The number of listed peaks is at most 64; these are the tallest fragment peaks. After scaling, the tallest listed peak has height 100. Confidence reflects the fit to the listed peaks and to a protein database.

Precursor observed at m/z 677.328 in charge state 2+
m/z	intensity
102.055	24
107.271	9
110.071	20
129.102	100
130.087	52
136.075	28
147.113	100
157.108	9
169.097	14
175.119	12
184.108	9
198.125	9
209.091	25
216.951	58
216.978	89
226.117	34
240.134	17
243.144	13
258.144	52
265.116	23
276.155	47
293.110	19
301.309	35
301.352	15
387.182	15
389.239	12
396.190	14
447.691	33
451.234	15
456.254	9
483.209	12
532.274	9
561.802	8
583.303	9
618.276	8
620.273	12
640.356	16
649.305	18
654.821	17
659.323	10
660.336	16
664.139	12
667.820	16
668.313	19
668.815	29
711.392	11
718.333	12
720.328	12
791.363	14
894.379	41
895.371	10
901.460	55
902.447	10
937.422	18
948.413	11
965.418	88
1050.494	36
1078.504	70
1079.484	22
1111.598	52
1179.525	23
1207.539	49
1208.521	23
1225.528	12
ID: RTTMETACALEK
Posterior probability: 0.99
PTMs: none; Elemental formula: C54H96N16O20S2; Bond coverage: 6 of 11; Protein: F-box only protein 22 (Fbxo22, Q78JE5); Location: 125-136; Taxon: Mus musculus; Observed mass: 1352.641 Da; Order not fixed by the main ion series: R1-T6
Peaks accounted for: y1 at 147.113 | y2 at 276.155 | y3 at 389.239 | b6 at 720.328 | b7 at 791.363 | b7^2 at 396.190 | b8 at 894.379 | b8^2 at 447.691 | b9 at 965.418 | b9^2 at 483.209 | b10 at 1078.504 | b11 at 1207.539 | y1-H2O at 129.102 | y1-NH3 at 130.087 | y2-H2O at 258.144 | y7-NH3 at 718.333 | y10-NH3 at 1079.484 | y11-H2O at 1179.525 | b7-H2O^2 at 387.182 | a9 at 937.422 | precursor-H2O^2 at 668.313 | precursor-NH3^2 at 668.815 | imm E at 102.055

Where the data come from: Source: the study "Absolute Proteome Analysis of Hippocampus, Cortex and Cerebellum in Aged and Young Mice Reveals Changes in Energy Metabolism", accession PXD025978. Species of origin: Mus musculus. The sample: strain: C57BL/10J; extract: SDS lysate, MED FASP LysC and trypsin digest. Digestion: trypsin. Acquired on Q Exactive HF with HCD.